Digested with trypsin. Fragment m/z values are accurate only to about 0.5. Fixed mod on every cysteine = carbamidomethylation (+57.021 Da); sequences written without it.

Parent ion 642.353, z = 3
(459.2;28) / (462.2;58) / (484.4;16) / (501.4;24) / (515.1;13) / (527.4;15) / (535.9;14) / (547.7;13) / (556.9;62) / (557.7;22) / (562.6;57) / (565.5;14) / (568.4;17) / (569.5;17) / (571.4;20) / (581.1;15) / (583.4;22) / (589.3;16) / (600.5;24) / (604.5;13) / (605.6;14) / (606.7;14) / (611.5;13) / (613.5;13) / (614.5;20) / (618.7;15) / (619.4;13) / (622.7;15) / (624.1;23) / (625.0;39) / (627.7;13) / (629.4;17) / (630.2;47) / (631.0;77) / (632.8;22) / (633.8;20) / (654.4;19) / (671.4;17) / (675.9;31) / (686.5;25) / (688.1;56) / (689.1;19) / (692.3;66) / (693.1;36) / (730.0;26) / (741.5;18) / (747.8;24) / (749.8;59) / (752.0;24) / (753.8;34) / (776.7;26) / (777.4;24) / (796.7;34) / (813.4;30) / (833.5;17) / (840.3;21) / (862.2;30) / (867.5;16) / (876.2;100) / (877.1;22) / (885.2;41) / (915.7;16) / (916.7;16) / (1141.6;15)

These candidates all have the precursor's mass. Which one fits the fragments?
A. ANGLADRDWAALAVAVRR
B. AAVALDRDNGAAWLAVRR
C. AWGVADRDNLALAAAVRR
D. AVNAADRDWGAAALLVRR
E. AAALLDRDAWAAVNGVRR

Best fit: A
b and y ions matched: 13 for A, 6 for B, 4 for C, 6 for D and 3 for E.

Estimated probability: 99%
Peak labels: 876.2 (b17^2); 692.3 (y12^2); 556.9 (y10^2); 749.8 (y13^2); 462.2 (y12^3); 813.4 (b8); 501.4 (y4); 600.5 (y5); 583.4 (y5-NH3); 614.5 (y11^2); 571.4 (b11^2); 654.4 (y6-NH3 or b13-H2O^2); 671.4 (y6); 1141.6 (b11); 535.9 (b10^2)